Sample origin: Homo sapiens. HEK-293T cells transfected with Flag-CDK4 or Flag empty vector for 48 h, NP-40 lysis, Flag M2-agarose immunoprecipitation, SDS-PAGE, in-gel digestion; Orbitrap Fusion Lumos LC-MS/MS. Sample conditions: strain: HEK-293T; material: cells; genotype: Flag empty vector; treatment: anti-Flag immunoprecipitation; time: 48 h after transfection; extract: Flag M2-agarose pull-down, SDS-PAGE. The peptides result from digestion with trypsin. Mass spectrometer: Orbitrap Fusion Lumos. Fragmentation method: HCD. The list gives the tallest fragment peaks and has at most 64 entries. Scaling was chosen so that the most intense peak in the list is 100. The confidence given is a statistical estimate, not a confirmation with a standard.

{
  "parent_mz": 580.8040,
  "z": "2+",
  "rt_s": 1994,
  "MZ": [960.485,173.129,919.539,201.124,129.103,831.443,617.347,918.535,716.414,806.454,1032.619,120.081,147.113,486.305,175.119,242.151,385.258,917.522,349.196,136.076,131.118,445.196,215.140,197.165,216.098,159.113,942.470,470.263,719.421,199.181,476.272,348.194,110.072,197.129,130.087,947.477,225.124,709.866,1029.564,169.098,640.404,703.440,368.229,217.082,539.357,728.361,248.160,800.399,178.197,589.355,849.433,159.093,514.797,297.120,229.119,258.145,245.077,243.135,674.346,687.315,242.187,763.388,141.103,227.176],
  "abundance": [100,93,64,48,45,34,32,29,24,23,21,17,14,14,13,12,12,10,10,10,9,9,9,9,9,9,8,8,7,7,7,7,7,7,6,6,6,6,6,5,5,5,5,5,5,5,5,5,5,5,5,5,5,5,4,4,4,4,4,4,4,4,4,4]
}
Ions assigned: 173.129 [a2]; 175.119 [y1]; 201.124 [b2]; 217.082 [int ED-CO]; 229.119 [int VE]; 245.077 [int ED]; 368.229 [y3-NH3]; 385.258 [y3]; 445.196 [b4]; 486.305 [y4]; 617.347 [y5]; 716.414 [y6]; 831.443 [y7]; 942.470 [y8-H2O]; 960.485 [y8]
Sequence: TVEDVMTPLR
Assignment confidence: 0.99
Other possibilities: none in contention
Formula: C49H85N13O17S; Monoisotopic mass: 1159.5907 Da; Explained intensity: 46%; Backbone bonds with an ion: 7 of 9; Source protein: Metal transporter CNNM2 (CNNM2, Q9H8M5); Location: 445-454